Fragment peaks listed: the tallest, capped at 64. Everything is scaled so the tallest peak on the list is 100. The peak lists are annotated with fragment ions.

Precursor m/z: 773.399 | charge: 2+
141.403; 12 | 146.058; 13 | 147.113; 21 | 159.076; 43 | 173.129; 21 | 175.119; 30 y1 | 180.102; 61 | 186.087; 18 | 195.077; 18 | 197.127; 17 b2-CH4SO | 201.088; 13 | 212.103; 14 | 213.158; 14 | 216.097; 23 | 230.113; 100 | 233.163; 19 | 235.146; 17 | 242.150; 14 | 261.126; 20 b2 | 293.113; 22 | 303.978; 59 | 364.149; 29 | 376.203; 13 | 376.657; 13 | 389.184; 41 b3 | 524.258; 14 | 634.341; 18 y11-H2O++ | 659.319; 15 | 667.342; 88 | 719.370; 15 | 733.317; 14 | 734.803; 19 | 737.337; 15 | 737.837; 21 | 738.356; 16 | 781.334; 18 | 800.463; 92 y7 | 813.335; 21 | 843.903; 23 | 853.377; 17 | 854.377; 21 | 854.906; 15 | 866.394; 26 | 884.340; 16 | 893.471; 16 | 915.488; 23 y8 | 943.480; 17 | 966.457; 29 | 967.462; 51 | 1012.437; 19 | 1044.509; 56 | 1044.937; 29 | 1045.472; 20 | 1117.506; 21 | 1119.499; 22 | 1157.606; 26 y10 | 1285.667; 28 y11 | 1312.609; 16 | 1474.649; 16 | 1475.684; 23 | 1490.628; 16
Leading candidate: LM[+15.9949]QIEDPTLLNSR - fairly confident
Theoretical neutral mass: 1544.7868 Da | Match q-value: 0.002 | From protein: Patatin like phospholipase domain containing 6 (PNPLA6, F1MJZ8) | Species: Bos taurus

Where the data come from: This one is from Bos taurus. Sample conditions: material: hypothalamic arcuate nucleus. Digestion enzyme: trypsin. Instrument: Q Exactive HF (fragmentation by HCD).